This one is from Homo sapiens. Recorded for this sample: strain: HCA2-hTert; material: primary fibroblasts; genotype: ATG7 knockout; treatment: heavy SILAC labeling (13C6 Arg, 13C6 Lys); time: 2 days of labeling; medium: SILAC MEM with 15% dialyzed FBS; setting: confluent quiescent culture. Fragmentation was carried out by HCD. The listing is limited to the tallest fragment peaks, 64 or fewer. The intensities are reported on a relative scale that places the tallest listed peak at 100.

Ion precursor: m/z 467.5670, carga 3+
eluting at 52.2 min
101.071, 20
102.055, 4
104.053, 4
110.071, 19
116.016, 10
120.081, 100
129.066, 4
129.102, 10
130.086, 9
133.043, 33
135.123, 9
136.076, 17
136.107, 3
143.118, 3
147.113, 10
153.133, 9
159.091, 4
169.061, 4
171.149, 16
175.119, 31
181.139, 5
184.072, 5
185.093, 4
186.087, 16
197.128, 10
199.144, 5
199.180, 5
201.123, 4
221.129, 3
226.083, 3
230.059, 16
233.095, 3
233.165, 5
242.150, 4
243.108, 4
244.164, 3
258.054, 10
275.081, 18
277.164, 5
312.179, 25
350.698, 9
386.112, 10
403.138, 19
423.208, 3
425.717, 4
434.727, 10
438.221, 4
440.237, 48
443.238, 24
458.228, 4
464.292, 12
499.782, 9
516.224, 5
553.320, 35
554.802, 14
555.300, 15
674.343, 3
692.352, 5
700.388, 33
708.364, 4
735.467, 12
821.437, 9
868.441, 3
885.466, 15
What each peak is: 175.119 = y1 | 312.179 = y2 | 440.237 = y3 | 553.320 = y4 | 277.164 = y4^2+ | 700.388 = y5 | 350.698 = y5^2+ | 885.466 = y7 | 443.238 = y7^2+ | 499.782 = y8^2+ | 275.081 = b2 | 403.138 = b3 | 516.224 = b4 | 423.208 = y3-17 | 868.441 = y7-17 | 434.727 = y7-17^2+ | 555.300 = y9-17^2+ | 258.054 = b2-17 | 386.112 = b3-17 | 133.043 = a1 | 186.087 = int(GQ) | 242.150 = int(QL) | 243.108 = int(NQ) | 101.071 = Q immonium | 110.071 = H immonium | 120.081 = F immonium
Peptide: C(cam)NQLGQFLQHR (0.99)
Elemental formula: C59H93N21O17S
Calculated monoisotopic mass: 1399.6779 Da
Precursor mass error: +0.9 ppm
Share of listed intensity explained: 67%
Order taken from the database: C1-N2, G5-Q6